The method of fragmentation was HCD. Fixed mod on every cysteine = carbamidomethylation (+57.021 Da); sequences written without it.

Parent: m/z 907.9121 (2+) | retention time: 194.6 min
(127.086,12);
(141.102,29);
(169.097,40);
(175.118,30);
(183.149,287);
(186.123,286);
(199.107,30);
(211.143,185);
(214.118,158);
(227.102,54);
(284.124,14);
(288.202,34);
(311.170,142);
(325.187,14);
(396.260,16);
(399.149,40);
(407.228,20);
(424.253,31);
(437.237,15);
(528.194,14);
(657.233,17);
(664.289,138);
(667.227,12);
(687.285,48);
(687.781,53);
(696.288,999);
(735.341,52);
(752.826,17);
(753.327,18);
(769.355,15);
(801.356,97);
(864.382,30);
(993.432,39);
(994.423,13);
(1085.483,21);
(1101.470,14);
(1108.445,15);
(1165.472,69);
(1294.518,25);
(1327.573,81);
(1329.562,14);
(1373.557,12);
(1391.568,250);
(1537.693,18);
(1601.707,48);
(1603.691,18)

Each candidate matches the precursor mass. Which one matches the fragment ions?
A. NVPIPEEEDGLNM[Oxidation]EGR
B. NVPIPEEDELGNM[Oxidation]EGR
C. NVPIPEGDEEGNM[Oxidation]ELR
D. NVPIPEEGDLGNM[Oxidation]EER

NVPIPEGDEEGNM[Oxidation]ELR, labeled C.

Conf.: high
Interpreted peaks: 175.118 = y1 | 183.149 = int(PI-CO) | 186.123 = a2 | 199.107 = int(PE-CO) | 211.143 = int(PI) | 214.118 = b2 | 227.102 = int(PE) | 284.124 = int(PEG) | 288.202 = y2 | 311.170 = b3 | 396.260 = a4 | 399.149 = int(PEGD) | 407.228 = b4-NH3 | 424.253 = b4 | 437.237 = int(PIPE) | 528.194 = int(PEGDE) | 657.233 = int(PEGDEE) | 664.289 = y12-CH4SO++ | 687.285 = y12-H2O++ | 687.781 = y12-NH3++ | 696.288 = y12++ | 735.341 = y6 | 752.826 = y13++ | 753.327 = y13++ iso1 | 769.355 = y14-CH4SO++ | 801.356 = y14++ | 864.382 = y7 | 993.432 = y8 | 1101.470 = y10-CH4SO | 1108.445 = y9 | 1165.472 = y10 | 1294.518 = y11 | 1327.573 = y12-CH4SO | 1373.557 = y12-H2O | 1391.568 = y12 | 1601.707 = y14